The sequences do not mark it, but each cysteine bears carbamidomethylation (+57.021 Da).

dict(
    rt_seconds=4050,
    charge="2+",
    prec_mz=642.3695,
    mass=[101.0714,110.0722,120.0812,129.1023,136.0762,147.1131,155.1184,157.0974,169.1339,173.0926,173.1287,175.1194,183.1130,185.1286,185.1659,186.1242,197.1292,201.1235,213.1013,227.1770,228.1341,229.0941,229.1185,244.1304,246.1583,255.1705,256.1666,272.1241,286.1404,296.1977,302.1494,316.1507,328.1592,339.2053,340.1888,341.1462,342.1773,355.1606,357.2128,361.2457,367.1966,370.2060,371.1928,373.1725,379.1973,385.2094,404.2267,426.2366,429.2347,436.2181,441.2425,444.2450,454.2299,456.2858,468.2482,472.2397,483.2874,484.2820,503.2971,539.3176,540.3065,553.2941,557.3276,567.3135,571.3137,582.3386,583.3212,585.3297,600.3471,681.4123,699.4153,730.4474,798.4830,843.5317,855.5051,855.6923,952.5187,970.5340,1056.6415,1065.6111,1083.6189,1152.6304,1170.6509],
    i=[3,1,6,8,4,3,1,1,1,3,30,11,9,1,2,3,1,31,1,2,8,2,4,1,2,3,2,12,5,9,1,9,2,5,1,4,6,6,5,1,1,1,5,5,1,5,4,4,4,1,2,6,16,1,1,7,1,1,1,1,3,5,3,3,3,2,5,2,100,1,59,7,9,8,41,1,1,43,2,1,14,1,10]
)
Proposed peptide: ISLDGVVPVGTAR
Assignment confidence: 0.99
Mods: none
Intensity explained: 76%
Precursor neutral mass: 1282.724 Da
Residues the ladder does not order: G10-T11
Annotation: y6 (600.3471) | y7 (699.4153) | y10 (970.5340) | y9 (855.5051) | b2 (201.1235) | a2 (173.1287) | y11 (1083.6189) | internal-DGV (272.1241) | y1 (175.1194) | y12 (1170.6509) | y8 (798.4830) | internal-SLD (316.1507) | b3-H2O (296.1977) | b2-H2O (183.1130) | internal-GV-CO (129.1023) | y6-NH3 (583.3212) | internal-DGVV (371.1928) | internal-LDG (286.1404) | internal-LDGV (385.2094) | internal-SLDG (373.1725) | y4 (404.2267) | internal-PVGTA (426.2366) | b4 (429.2347) | internal-LD (229.1185) | b6-H2O (567.3135) | a6 (557.3276) | internal-TA (173.0926) | y2 (246.1583) | y6-H2O (582.3386) | internal-GVV (256.1666) | b6 (585.3297) | y12-H2O (1152.6304) | internal-VP-CO (169.1339) | y10-H2O (952.5187) | y5 (503.2971) | b5-H2O (468.2482) | internal-VP (197.1292) | y7-H2O (681.4123) | y11-H2O (1065.6111) | internal-GV (157.0974)
Probable second peptide in the scan: INNVLGQALLTK [z=2] - y1 (147.1131) | b2 (228.1341) | b3 (342.1773) | y3 (361.2457) | y7 (730.4474) | y8 (843.5317) | y10 (1056.6415)

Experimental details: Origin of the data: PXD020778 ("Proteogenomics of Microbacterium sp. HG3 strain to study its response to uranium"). Origin (species): Microbacterium sp. Experimental condition: strain: HG3. Digest: trypsin. These spectra were measured on Q Exactive HF.